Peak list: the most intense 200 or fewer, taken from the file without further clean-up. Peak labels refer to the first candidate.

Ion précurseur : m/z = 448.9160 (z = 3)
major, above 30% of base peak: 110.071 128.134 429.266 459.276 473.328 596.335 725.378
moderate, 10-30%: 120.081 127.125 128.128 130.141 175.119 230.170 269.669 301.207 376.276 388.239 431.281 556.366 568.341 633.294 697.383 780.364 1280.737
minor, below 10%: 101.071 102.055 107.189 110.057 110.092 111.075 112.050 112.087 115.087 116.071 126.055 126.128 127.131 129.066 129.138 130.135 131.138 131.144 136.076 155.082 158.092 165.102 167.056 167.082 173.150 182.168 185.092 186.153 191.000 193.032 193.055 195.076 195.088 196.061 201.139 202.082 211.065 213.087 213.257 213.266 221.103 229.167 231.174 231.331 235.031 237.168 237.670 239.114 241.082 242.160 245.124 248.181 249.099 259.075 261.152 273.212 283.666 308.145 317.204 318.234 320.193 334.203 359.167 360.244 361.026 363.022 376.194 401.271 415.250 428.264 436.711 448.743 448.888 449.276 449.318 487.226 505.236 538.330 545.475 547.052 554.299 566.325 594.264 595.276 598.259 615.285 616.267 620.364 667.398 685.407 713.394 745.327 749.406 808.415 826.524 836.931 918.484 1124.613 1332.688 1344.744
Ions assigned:
m/z 102.055: immonium E
m/z 110.071: immonium H
m/z 111.075: immonium H iso1
m/z 126.128: reporter
m/z 127.125: reporter
m/z 127.131: reporter
m/z 128.128: reporter
m/z 128.134: reporter
m/z 129.138: reporter
m/z 130.135: reporter
m/z 130.141: reporter
m/z 131.138: reporter
m/z 131.144: reporter
m/z 230.170: cleaved tag
m/z 231.174: cleaved tag iso1
m/z 237.168: y2^2
m/z 237.670: y2^2 iso1
m/z 360.244: a2
m/z 376.276: y1
m/z 388.239: b2
m/z 431.281: a3
m/z 436.711: b6^2
m/z 459.276: b3
m/z 473.328: y2
m/z 556.366: y3-CH4SO
m/z 568.341: a4
m/z 596.335: b4
m/z 620.364: y3
m/z 685.407: y4-CH4SO
m/z 697.383: a5
m/z 725.378: b5
m/z 749.406: y4
m/z 808.415: b6-CH4SO
Interpretation: [TMT6plex]-GTAHEM[Oxidation]PK[TMT6plex]
Reliability: 99%
Calculated mass: 1343.7273 Da | Matched intensity: 65% | Taxon: Homo sapiens | Residues whose order the peaks leave open: G1-T2

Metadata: Species of origin: Homo sapiens. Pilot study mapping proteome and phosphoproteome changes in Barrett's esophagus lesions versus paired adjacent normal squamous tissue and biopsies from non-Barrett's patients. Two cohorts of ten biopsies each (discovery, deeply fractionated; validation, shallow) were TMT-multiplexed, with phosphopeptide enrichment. Recorded for this sample: material: esophageal biopsy; multiplexed: Barrett's esophagus, paired adjacent normal and non-Barrett's control biopsies. Digestion enzyme: trypsin. The data come from Q Exactive HF-X. Note that fragments of known charge are reported as if singly charged.